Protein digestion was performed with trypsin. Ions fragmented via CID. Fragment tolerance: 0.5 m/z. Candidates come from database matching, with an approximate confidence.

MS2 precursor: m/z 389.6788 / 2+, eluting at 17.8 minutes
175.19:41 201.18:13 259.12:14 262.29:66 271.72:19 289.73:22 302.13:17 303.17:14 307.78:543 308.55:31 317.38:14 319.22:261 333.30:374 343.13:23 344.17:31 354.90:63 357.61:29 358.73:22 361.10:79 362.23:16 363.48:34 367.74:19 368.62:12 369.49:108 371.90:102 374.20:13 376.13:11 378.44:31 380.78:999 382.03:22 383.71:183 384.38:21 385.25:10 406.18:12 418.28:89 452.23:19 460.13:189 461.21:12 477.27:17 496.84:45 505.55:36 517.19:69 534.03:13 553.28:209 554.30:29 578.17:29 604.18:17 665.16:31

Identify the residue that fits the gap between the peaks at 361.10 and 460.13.
A difference of 99.03 is observed; it matches valine (V), residue mass 99.07.

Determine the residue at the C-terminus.
R = arginine.

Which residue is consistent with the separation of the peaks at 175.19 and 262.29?
Gap of 87.10 observed, consistent with residue mass 87.03 for serine (S).

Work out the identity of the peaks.
mz,ion
175.19,y1
262.29,y2
289.73,y5 2+
319.22,y3
333.30,y6 2+ or a3
343.13,b3-H2O
361.10,b3
362.23,b3 13C
380.78,prec-H2O 2+
418.28,y4
460.13,b4
461.21,b4 13C
517.19,b5
578.17,y5
665.16,y6

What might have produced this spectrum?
{"[Acetyl]-ASC[Carbamidomethyl]VGSR": "99%"}

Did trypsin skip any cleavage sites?
No missed sites.

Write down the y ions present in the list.
y1, y2, y3, y4, y5 and y6.

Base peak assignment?
Ion prec-H2O 2+ is the peak at m/z 380.78: the whole peptide after loss of water.